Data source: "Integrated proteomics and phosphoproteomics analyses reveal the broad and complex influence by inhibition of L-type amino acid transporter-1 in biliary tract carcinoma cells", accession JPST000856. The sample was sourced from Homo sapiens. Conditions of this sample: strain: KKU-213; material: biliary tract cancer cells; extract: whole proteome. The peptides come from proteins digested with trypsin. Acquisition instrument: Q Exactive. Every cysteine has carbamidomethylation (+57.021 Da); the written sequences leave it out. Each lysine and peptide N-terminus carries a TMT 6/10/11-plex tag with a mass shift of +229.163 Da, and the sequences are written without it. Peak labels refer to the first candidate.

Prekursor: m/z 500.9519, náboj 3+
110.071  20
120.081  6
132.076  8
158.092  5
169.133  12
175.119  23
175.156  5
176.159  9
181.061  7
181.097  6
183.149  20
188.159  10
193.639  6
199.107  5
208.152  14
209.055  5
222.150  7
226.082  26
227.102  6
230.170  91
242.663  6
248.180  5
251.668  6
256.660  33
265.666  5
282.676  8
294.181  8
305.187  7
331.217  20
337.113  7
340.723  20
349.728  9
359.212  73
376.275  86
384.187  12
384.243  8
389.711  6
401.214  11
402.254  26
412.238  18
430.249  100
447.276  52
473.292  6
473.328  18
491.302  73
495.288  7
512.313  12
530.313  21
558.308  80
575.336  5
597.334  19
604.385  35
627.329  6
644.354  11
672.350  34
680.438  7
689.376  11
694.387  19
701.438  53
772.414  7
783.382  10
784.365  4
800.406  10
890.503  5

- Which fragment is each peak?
  y1 +K: 376.275
y2 +D: 491.302
y3 +I: 604.385
y4 +P: 701.438
b1 +E: 359.212
b2 +A: 430.249
b3 +Q: 558.308
b4 +N: 672.350
b5 +Q: 800.406
y2-H2O: 473.292
y3-NH3++: 294.181
b2-H2O: 412.238
b5-NH3: 783.382
a1: 331.217
a2: 402.254
a3: 530.313
a4: 644.354
a5: 772.414
cleaved tag: 230.170

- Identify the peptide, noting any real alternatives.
  EAQNQPIDK
Confidence in the match: 99%

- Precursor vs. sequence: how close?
  Error -0.7 ppm vs. calculated m/z 500.9523.